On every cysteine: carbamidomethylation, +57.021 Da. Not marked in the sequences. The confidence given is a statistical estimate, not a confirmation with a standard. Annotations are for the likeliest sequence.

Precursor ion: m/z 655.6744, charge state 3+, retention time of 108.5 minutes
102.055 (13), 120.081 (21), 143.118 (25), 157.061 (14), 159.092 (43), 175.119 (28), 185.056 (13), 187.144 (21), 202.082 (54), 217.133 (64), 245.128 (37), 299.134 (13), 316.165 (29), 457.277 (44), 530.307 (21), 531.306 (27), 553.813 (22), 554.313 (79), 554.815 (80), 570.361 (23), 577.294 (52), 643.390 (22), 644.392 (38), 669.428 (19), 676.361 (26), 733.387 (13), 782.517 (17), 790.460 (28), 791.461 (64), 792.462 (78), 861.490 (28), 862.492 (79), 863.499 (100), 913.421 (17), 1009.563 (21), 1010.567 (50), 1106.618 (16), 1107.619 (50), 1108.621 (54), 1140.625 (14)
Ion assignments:
102.055: imm. E
159.092: imm. W
187.144: a2
577.294: y6
676.361: y7
733.387: b6
Putative peptide: TIYQNLIAGEWVGSNATK - 60%
Measured neutral mass: 1964.001 Da

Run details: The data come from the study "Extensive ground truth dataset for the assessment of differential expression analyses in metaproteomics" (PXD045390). Proteolysis: trypsin. These are HCD spectra acquired on Orbitrap Exploris 480.